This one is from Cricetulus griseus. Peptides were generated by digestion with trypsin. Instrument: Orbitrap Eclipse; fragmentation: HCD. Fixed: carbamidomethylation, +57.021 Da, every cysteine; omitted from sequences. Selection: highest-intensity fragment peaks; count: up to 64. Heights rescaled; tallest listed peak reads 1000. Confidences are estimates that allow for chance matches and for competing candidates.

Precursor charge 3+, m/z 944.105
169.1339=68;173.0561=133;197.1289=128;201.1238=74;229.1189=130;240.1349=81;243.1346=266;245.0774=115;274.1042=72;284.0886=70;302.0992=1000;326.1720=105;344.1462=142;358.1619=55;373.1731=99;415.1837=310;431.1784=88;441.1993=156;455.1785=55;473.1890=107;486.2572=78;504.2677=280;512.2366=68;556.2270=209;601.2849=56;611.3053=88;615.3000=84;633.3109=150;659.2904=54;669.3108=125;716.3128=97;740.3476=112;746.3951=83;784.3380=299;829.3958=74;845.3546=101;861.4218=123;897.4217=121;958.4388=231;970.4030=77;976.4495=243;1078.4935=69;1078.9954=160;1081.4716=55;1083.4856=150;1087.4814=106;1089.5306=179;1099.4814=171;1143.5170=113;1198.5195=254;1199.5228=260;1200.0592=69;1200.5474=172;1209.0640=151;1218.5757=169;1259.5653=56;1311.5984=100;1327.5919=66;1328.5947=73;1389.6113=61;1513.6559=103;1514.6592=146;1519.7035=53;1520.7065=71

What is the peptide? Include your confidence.
DGELPVEDDIDLSDVELDDLEKDEL
How sure: 99%

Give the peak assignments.
169.1339 → int(PV-28)
173.0561 → b2
197.1289 → int(PV)
201.1238 → int(LS)
229.1189 → int(VE)
243.1346 → y2-18
245.0774 → int(ED)
274.1042 → a3
284.0886 → b3-18
302.0992 → b3
326.1720 → int(PVE)
344.1462 → int(VED)
358.1619 → y3-18
373.1731 → int(EKD)
415.1837 → b4
431.1784 → int(DLSD)
441.1993 → int(PVED)
473.1890 → int(EDDI)
486.2572 → y4-18
504.2677 → y4
512.2366 → b5
556.2270 → int(PVEDD)
601.2849 → y10-17^2
611.3053 → b6
615.3000 → y5-18
633.3109 → y5
669.3108 → int(PVEDDI)
740.3476 → b7
746.3951 → y6
861.4218 → y7
958.4388 → y8-18
970.4030 → b9
976.4495 → y8
1083.4856 → b10
1089.5306 → y9
1198.5195 → b11
1199.5228 → b11 iso1
1200.0592 → y21-17^2
1218.5757 → y10
1311.5984 → b12
1513.6559 → b14
1514.6592 → b14 iso1
1519.7035 → y13
1520.7065 → y13 iso1

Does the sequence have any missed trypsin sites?
The sequence shows 1: after K22.

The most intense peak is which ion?
The ion observed at m/z 302.0992 is b3. It represents the first 3 residues (DGE), charge 1+.

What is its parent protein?
Protein disulfide-isomerase A6 (Pdia6, A0A8C2MCQ6), residues 421 to 445 (other genes whose proteins hold it: 1).